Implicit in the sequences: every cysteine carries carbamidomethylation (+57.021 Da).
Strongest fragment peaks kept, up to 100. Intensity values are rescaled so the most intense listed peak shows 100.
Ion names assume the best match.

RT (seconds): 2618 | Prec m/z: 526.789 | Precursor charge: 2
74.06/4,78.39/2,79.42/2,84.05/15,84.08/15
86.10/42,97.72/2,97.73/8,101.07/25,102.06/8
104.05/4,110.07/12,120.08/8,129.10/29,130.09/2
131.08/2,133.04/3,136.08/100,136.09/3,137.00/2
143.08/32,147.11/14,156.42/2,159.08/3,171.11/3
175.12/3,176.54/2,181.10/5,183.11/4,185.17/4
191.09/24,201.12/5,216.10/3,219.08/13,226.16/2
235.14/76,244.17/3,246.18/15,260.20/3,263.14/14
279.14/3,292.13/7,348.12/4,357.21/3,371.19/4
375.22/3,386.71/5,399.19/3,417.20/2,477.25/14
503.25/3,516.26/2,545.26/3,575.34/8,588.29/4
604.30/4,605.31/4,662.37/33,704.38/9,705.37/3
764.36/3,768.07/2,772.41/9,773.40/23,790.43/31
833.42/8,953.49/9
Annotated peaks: y1 = 147.11 | y2 = 246.18 | y3 = 375.22 | y5 = 575.34 | y6 = 662.37 | y7 = 790.43 | y8 = 953.49 | y8++ = 477.25 | b2 = 263.14 | y1-H2O = 129.10 | y1-NH3 = 130.09 | y3-H2O = 357.21 | y7-H2O = 772.41 | y7-NH3 = 773.40 | y7-H2O++ = 386.71 | a2 = 235.14 | int SL-H2O = 183.11 | int SL = 201.12 | int QS = 216.10 | int YQ = 292.13 | Imm-E-H2O = 84.05 | Imm-K-NH3 = 84.08 | Imm-L/I = 86.10 | Imm-Q = 101.07 | Imm-E = 102.06 | Imm-Y = 136.08
Ranked matches: {"VYQSSLEVK": 0.99}
Modifications: none
Formula: C47H77N11O16
Explained intensity: 71%
Bonds covered: 7 of 8
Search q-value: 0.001
Neutral mass: 1051.563 Da
Peptide ends: one end was not made by the enzyme
Order not shown by the fragments: S5-L6

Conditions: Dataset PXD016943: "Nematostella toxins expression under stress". Sample: Nematostella vectensis. Experimental condition: material: whole polyps (3 females pooled); strain: North Carolina population; treatment: control (20 °C, normal conditions). The protease used was trypsin. Fragmentation was carried out by HCD, with Q Exactive as the instrument.